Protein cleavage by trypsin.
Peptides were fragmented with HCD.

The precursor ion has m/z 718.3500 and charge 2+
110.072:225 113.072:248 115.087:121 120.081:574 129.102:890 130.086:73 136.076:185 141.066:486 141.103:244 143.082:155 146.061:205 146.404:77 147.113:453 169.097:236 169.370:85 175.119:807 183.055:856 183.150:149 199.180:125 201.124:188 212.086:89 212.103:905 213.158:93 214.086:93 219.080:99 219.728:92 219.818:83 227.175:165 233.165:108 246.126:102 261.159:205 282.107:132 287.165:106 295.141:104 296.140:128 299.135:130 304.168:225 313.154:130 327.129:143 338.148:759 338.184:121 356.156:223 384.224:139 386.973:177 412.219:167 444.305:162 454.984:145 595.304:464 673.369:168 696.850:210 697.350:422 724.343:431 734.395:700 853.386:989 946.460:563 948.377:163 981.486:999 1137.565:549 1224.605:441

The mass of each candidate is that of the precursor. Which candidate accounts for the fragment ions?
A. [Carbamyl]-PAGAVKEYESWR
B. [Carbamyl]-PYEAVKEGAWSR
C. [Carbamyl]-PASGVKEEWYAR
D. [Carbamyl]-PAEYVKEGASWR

Select C ([Carbamyl]-PASGVKEEWYAR). In terms of matched b and y ions, the counts are 4 for A, 2 for B, 11 for C and 4 for D.

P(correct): 99%
Peaks accounted for: 113.072 = a1, 136.076 = immonium Y, 141.066 = b1, 175.119 = y1, 212.103 = b2, 299.135 = b3, 338.148 = b4-18, 356.156 = b4, 595.304 = y4, 724.343 = y5, 853.386 = y6, 981.486 = y7, 1137.565 = y9, 1224.605 = y10